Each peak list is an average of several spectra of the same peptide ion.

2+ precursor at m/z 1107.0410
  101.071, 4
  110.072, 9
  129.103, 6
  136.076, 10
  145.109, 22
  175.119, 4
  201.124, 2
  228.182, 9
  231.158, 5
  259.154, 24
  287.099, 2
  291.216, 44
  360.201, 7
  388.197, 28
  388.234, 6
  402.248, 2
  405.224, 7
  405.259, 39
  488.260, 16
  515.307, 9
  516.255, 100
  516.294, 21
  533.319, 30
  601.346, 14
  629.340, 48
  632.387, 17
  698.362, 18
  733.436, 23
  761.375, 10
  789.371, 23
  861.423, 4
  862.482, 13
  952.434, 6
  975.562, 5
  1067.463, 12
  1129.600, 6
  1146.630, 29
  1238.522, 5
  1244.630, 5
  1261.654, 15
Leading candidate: [iTRAQ4plex]-DEQIC[Carbamidomethyl]YNGNIETVQNK[iTRAQ4plex] (confidence 0.98)
Modifications: an iTRAQ 4-plex tag on the N-terminus, carbamidomethylation on C5 and an iTRAQ 4-plex tag on K16
Molecular formula: C87[13C]6H149N25[15N]2O33S
Theoretical neutral mass: 2212.0674 Da
Cleavages seen: 8 of 15
Order taken from the database: D1-N7, G8-N9
Annotation:
101.071: imm. Q
136.076: imm. Y
145.109: intact tag
291.216: y1
388.234: y2-NH3
405.259: y2
515.307: y3-H2O
516.294: y3-NH3
533.319: y3
632.387: y4
733.436: y5
862.482: y6
975.562: y7
1067.463: b7
1129.600: y9-NH3
1146.630: y9
1238.522: b9

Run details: The sample is from Plasmodium falciparum. The data were collected using HCD fragmentation.